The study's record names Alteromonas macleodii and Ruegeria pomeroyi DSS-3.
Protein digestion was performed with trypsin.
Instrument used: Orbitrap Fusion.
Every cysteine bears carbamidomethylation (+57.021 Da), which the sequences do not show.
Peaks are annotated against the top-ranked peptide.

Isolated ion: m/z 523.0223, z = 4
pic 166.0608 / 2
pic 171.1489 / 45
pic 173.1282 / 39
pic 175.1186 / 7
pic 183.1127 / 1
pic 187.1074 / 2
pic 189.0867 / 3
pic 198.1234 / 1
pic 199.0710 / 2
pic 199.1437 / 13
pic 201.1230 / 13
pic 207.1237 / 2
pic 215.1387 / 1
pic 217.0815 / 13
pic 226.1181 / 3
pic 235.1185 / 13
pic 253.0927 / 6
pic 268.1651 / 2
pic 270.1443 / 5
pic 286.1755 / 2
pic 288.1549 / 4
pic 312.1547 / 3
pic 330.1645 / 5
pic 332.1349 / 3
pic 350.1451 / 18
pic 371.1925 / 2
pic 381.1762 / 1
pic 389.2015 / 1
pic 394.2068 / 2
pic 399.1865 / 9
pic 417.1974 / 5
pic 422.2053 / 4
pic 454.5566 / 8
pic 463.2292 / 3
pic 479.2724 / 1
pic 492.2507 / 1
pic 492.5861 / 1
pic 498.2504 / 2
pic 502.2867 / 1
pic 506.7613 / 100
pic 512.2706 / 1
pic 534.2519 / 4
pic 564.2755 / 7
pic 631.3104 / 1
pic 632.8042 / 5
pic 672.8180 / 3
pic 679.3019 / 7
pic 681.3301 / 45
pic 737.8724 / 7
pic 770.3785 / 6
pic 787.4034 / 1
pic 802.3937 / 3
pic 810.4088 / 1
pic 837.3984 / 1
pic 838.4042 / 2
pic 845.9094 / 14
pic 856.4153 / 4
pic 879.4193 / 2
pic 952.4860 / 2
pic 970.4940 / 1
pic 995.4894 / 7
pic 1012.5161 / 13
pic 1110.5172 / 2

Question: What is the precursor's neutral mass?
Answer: Taking the proton mass 1.00728 off the m/z and then multiplying by 4 gives 2088.060 Da.

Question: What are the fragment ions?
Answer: 175.1186 y1; 534.2519 y4; 787.4034 y6; 394.2068 y6^2; 1012.5161 y8; 506.7613 y8^2; 564.2755 y9^2; 632.8042 y10^2; 422.2053 y10^3; 681.3301 y11^2; 454.5566 y11^3; 737.8724 y12^2; 492.2507 y12^3; 802.3937 y13^2; 845.9094 y14^2; 199.1437 b2; 286.1755 b3; 770.3785 y6-NH3; 498.2504 y8-NH3^2; 1110.5172 y9-NH3; 672.8180 y11-NH3^2; 837.3984 y14-NH3^2; 268.1651 b3-H2O; 171.1489 a2; 173.1282 int(SI-CO); 183.1127 int(SI-H2O); 187.1074 int(VS); 189.0867 int(SE-CO); 198.1234 int(PQ-CO); 199.0710 int(SE-H2O); 201.1230 int(SI); 207.1237 int(PH-CO); 217.0815 int(SE); 226.1181 int(PQ); 235.1185 int(PH); 253.0927 int(HD); 270.1443 int(SIS-H2O); 288.1549 int(SIS); 312.1547 int(ISE-H2O); 330.1645 int(ISE); 350.1451 int(PHD); 417.1974 int(SISE); 463.2292 int(LPHD); 479.2724 int(PQPR); 492.5861 y12^3 13C

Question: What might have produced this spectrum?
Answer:
1. VVSISELPHDPQPRPMMR [very strong, 99%]